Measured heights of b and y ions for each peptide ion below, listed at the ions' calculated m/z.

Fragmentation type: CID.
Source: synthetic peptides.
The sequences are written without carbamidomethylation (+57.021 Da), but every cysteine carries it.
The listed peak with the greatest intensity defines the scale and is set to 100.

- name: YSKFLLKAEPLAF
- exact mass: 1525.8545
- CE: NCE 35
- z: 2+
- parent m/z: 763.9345
|m/e|Intensity [%]|Annotation|
|:-:|:-:|:-:|
|237.123|1|y2|
|376.721|2|b6++|
|379.198|5|b3|
|440.768|3|b7++|
|444.763|1|y8++|
|447.260|30|y4|
|476.287|6|b8++|
|501.305|2|y9++|
|526.266|11|b4|
|540.808|2|b9++|
|574.839|3|y10++|
|576.303|8|y5|
|589.334|51|b10++|
|639.350|46|b5|
|645.876|28|b11++|
|647.340|15|y6|
|681.395|100|b12++|
|682.403|6|y12++|
|752.434|18|b6|
|775.435|20|y7|
|880.529|11|b7|
|888.519|27|y8|
|951.566|13|b8|
|1001.603|23|y9|
|1080.609|50|b9|
|1148.671|26|y10|
|1177.662|2|b10|
|1276.766|1|y11|
|1290.746|6|b11|

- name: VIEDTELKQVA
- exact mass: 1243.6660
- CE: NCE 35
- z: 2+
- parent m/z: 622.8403
|m/e|Intensity [%]|Annotation|
|:-:|:-:|:-:|
|189.123|2|y2|
|213.160|5|b2|
|317.182|4|y3|
|342.202|3|b3|
|445.277|10|y4|
|452.243|1|y8++|
|457.229|5|b4|
|464.753|1|b8++|
|516.764|5|y9++|
|528.782|47|b9++|
|558.277|13|b5|
|573.306|4|y10++|
|578.316|100|b10++|
|687.320|20|b6|
|788.451|4|y7|
|800.404|14|b7|
|903.478|5|y8|
|928.499|18|b8|
|1032.521|14|y9|
|1056.557|47|b9|
|1155.626|1|b10|

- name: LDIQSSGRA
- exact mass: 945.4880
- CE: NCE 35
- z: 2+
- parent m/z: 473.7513
|m/e|Intensity [%]|Annotation|
|:-:|:-:|:-:|
|229.118|32|b2|
|246.156|3|y2|
|303.178|32|y3|
|342.202|41|b3|
|359.696|100|y7++|
|390.210|45|y4|
|417.209|6|y8++|
|429.227|57|b8++|
|477.242|12|y5|
|557.293|19|b5|
|605.300|93|y6|
|644.325|7|b6|
|701.346|3|b7|
|718.384|45|y7|
|833.411|10|y8|

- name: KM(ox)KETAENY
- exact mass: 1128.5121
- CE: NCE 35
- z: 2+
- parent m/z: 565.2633
|m/e|Intensity [%]|Annotation|
|:-:|:-:|:-:|
|182.081|2|y1|
|276.138|3|b2|
|296.124|6|y2|
|404.233|3|b3|
|417.705|4|b7++|
|425.167|7|y3|
|474.726|18|b8++|
|496.204|4|y4|
|533.275|100|b4|
|634.323|2|b5|
|705.360|3|b6|
|726.294|5|y6|
|834.403|18|b7|
|854.389|5|y7|
|1001.424|11|y8|

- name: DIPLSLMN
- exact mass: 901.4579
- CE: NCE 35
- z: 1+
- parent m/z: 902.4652
|m/e|Intensity [%]|Annotation|
|:-:|:-:|:-:|
|326.171|2|b3|
|439.255|3|b4|
|464.217|3|y4|
|526.287|7|b5|
|639.371|35|b6|
|674.354|100|y6|
|770.412|62|b7|
|787.438|8|y7|

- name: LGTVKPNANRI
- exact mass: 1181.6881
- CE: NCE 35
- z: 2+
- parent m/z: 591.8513
|m/e|Intensity [%]|Annotation|
|:-:|:-:|:-:|
|272.160|7|b3|
|298.692|2|b6++|
|342.693|8|y6++|
|371.229|6|b4|
|402.246|1|y3|
|406.741|9|y7++|
|456.275|4|y8++|
|473.283|2|y4|
|499.324|4|b5|
|506.799|6|y9++|
|526.304|21|b10++|
|535.309|49|y10++|
|684.379|100|y6|
|812.474|17|y7|
|911.542|2|y8|

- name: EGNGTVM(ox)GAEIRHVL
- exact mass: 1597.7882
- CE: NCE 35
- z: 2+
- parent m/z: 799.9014
|m/e|Intensity [%]|Annotation|
|:-:|:-:|:-:|
|368.229|5|y3|
|521.279|3|y9++|
|524.330|21|y4|
|558.252|1|b6|
|570.813|8|y10++|
|621.337|3|y11++|
|637.414|19|y5|
|649.848|11|y12++|
|684.820|41|b13++|
|705.287|1|b7|
|706.869|16|y13++|
|734.354|100|b14++|
|735.380|24|y14++|
|766.457|19|y6|
|837.494|4|y7|
|894.516|21|y8|
|962.388|3|b10|
|1041.551|23|y9|
|1075.472|3|b11|
|1140.619|8|y10|
|1231.574|8|b12|

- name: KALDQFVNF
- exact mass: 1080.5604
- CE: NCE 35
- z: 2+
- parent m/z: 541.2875
|m/e|Intensity [%]|Annotation|
|:-:|:-:|:-:|
|166.086|14|y1|
|200.139|7|b2|
|214.629|3|b4++|
|280.129|51|y2|
|313.223|5|b3|
|379.198|7|y3|
|401.727|11|b7++|
|428.250|7|b4|
|458.748|39|b8++|
|526.266|14|y4|
|556.309|11|b5|
|654.325|4|y5|
|703.377|19|b6|
|769.352|5|y6|
|802.446|100|b7|
|882.436|1|y7|
|916.489|56|b8|

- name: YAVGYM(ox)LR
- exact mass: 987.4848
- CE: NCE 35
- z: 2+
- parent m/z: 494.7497
|m/e|Intensity [%]|Annotation|
|:-:|:-:|:-:|
|175.119|2|y1|
|235.108|66|b2|
|288.203|4|y2|
|334.176|21|b3|
|377.699|77|y6++|
|391.198|6|b4|
|413.218|2|y7++|
|435.238|10|y3|
|554.261|4|b5|
|598.302|21|y4|
|655.323|100|y5|
|701.296|2|b6|
|754.392|83|y6|
|814.380|2|b7|
|825.429|5|y7|

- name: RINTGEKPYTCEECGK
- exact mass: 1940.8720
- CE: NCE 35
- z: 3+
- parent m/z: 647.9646
|m/e|Intensity [%]|Annotation|
|:-:|:-:|:-:|
|204.134|1|y2|
|364.165|15|y3|
|384.235|4|b3|
|391.644|4|y6++|
|448.751|9|b8++|
|485.283|4|b4|
|493.208|9|y4|
|530.283|9|b9++|
|542.305|9|b5|
|572.226|67|y9++|
|580.807|3|b10++|
|622.250|6|y5|
|636.273|16|y10++|
|671.347|70|b6|
|725.343|9|b12++|
|779.829|1|y13++|
|782.281|30|y6|
|789.865|18|b13++|
|799.442|100|b7|
|836.851|1|y14++|
|869.880|7|b14++|
|883.328|48|y7|
|893.393|4|y15++|
|898.391|9|b15++|
|1046.392|19|y8|
|1143.445|45|y9|

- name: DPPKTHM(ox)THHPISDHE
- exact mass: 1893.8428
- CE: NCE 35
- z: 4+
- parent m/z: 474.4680
|m/e|Intensity [%]|Annotation|
|:-:|:-:|:-:|
|349.161|28|y6++|
|438.235|3|b4|
|487.178|6|y4|
|561.595|100|y14+++|
|583.271|3|b15+++|
|600.262|9|y5|
|697.315|3|y6|

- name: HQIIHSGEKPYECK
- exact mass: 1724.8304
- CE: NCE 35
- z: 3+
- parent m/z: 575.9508
|m/e|Intensity [%]|Annotation|
|:-:|:-:|:-:|
|246.650|3|b4++|
|266.125|19|b2|
|307.143|39|y2|
|315.180|9|b5++|
|348.655|4|y5++|
|358.696|6|b6++|
|379.209|8|b3|
|387.206|5|b7++|
|412.702|5|y6++|
|436.186|2|y3|
|451.728|16|b8++|
|477.223|2|y7++|
|492.293|16|b4|
|505.734|7|y8++|
|515.775|37|b9++|
|549.250|38|y9++|
|564.301|100|b10++|
|599.249|4|y4|
|617.780|16|y10++|
|629.352|14|b5|
|645.833|3|b11++|
|674.322|20|y11++|
|696.302|54|y5|
|710.354|74|b12++|
|716.384|6|b6|
|730.864|88|y12++|
|773.405|12|b7|
|790.370|25|b13++|
|794.893|71|y13++|
|824.397|7|y6|
|902.448|11|b8|
|953.440|3|y7|
|1010.461|6|y8|
|1030.543|3|b9|
|1097.493|8|y9|
|1234.552|1|y10|

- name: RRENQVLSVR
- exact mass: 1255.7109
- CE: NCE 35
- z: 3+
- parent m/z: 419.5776
|m/e|Intensity [%]|Annotation|
|:-:|:-:|:-:|
|157.108|8|b2++|
|175.119|38|y1|
|221.630|25|b3++|
|237.655|2|y4++|
|274.187|8|y2|
|278.651|25|b4++|
|287.190|6|y5++|
|313.210|8|b2|
|342.680|23|b5++|
|361.219|52|y3|
|392.215|19|b6++|
|408.240|31|y7++|
|448.757|13|b7++|
|474.303|100|y4|
|492.273|92|b8++|
|541.807|60|b9++|
|550.812|35|y9++|
|556.295|13|b4|
|573.372|29|y5|
|684.354|2|b5|
|701.430|8|y6|
|815.473|12|y7|